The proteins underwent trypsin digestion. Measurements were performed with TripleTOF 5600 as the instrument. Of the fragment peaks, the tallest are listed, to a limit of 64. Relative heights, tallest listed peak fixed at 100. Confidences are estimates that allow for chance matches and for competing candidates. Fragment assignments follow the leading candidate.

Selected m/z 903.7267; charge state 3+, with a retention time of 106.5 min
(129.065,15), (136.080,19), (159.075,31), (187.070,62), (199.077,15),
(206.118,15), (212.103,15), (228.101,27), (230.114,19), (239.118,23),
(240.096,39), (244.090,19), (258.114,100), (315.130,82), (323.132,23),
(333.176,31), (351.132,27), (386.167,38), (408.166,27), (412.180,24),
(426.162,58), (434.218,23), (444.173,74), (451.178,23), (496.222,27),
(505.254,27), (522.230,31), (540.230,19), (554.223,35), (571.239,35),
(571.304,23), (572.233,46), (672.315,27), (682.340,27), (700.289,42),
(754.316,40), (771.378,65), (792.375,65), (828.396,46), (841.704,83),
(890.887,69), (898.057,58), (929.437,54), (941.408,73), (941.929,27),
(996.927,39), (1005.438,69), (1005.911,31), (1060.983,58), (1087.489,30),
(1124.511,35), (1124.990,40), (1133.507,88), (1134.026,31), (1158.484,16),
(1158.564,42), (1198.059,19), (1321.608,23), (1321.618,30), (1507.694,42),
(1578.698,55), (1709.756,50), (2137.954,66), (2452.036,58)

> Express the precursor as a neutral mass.
By the relation M = (m/z − 1.00728) × 3, M is 2708.158 Da.

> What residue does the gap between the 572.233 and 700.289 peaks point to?
Gap of 128.056 observed, consistent with residue mass 128.059 for glutamine (Q).

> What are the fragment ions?
333.176 -> y3 +GEK, 434.218 -> y4 +T, 505.254 -> y5 +A, 792.375 -> y8 +GTE, 929.437 -> y9 +H, 1087.489 -> y11 +GT, 1321.608 -> y13 +YA, 1507.694 -> y15 +GE, 1578.698 -> y16 +A, 1709.756 -> y17 +M, 890.887 -> y18++ +A, 941.408 -> y19++ +T, 1005.438 -> y20++ +Q, 2137.954 -> y21 +Q, 1133.507 -> y22++ +Q, 2452.036 -> y24 +GQ[Deamidated], 841.704 -> y25+++ +A, 187.070 -> b2 +DA, 315.130 -> b4 +AG, 444.173 -> b5 +Q[Deamidated], 572.233 -> b6 +Q, 700.289 -> b7 +Q, 996.927 -> y20-NH3++, 1060.983 -> y21-NH3++, 1124.511 -> y22-H2O++, 1124.990 -> y22-NH3++, 240.096 -> b3-H2O, 426.162 -> b5-H2O, 554.223 -> b6-H2O, 159.075 -> a2, 230.114 -> a3, 898.057 -> p-NH3+++, 129.065 -> int. AG, 386.167 -> int. Q[Deamidated]QQ

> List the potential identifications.
DAAGQ[Deamidated]QQQTAMAGEYAGTHGTEATGEK
Probability correct: 98%